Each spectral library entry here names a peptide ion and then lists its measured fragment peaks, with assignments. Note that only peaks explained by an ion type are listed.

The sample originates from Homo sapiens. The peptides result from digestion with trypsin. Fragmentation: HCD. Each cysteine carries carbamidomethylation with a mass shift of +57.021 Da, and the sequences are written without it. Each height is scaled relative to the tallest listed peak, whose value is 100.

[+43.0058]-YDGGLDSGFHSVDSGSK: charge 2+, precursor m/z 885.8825
129.102 32 "y1-H2O"
130.086 13 "y1-NH3"
136.076 67 "Y immonium"
147.113 27 "y1"
179.082 83 "a1"
207.076 35 "b1"
216.135 14 "y2-H2O"
230.077 24 "int DGG"
234.145 25 "y2"
291.166 30 "y3"
322.104 45 "b2"
343.161 22 "int DGGL"
378.199 100 "y4"
379.125 64 "b3"
408.695 16 "y8(2+)"
429.188 12 "int SGFH"
436.146 58 "b4"
439.193 14 "int HSVD"
493.225 50 "y5"
554.257 33 "y11(2+)"
592.294 34 "y6"
611.771 17 "y12(2+)"
668.313 19 "y13(2+)"
679.326 89 "y7"
696.823 12 "y14(2+)"
725.335 40 "y15(2+)"
782.848 23 "y16(2+)"
798.376 15 "y8-H2O"
816.386 85 "y8"
963.454 21 "y9"
1020.476 47 "y10"
1089.502 11 "y11-H2O"
1107.508 64 "y11"
1204.521 16 "y12-H2O"
1222.534 71 "y12"
1335.612 15 "y13"
1392.640 14 "y14"
1449.661 23 "y15"
1564.688 18 "y16"
Estimated confidence: 99%